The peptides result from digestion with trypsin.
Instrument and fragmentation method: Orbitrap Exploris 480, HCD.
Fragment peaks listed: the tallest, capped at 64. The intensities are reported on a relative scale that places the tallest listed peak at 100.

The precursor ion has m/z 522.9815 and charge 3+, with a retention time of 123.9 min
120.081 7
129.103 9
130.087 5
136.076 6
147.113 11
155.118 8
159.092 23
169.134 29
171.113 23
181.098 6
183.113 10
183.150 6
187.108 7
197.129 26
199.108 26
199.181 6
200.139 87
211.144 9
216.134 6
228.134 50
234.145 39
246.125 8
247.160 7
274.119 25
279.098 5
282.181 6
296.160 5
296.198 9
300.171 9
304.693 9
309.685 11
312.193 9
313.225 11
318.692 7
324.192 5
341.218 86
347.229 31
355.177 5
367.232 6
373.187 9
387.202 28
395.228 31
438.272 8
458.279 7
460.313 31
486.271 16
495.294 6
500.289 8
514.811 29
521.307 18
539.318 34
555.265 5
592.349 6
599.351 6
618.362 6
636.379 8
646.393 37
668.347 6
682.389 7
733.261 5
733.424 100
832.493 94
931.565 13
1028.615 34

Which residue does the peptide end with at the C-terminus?
Lysine, symbol K.

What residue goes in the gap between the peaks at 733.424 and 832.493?
The match is valine (V): gap 99.069, residue mass 99.068.

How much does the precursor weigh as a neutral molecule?
1565.923 Da, found by subtracting 1.00728 from the m/z and multiplying the difference by 3.

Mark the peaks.
147.11 y1 +K; 234.15 y2 +S; 347.23 y3 +I; 460.31 y4 +L; 646.39 y5 +W; 733.42 y6 +S; 832.49 y7 +V; 931.57 y8 +V; 1028.62 y9 +P; 514.81 y9++; 228.13 b2 +NL; 341.22 b3 +L; 438.27 b4 +P; 539.32 b5 +T; 129.10 y1-H2O; 130.09 y1-NH3; 216.13 y2-H2O; 324.19 b3-NH3; 521.31 b5-H2O; 618.36 b6-H2O; 200.14 a2; 313.23 a3; 169.13 internal PV-CO; 171.11 internal PT-CO; 181.10 internal PT-H2O; 183.15 internal LP-CO; 187.11 internal VS; 197.13 internal PV; 199.11 internal PT; 211.14 internal LP; 246.13 internal SW-CO; 274.12 internal SW; 296.16 internal PTP; 296.20 internal PVV; 300.17 internal WL; 312.19 internal LPT; 355.18 internal VSW-H2O; 373.19 internal VSW; 387.20 internal SWL; 395.23 internal PTPV; 486.27 internal VSWL; 500.29 internal SWLI; 682.39 internal PVVSWL; 159.09 immonium W

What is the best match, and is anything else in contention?
NLLPTPVVSWLISK
Probability correct: 99%

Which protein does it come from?
Flavin-containing monooxygenase 1 (Fmo1, P36365), residues 245 to 258.

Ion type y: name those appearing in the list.
y1, y2, y3, y4, y5, y6, y7, y8 and y9.

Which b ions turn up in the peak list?
b2, b3, b4 and b5.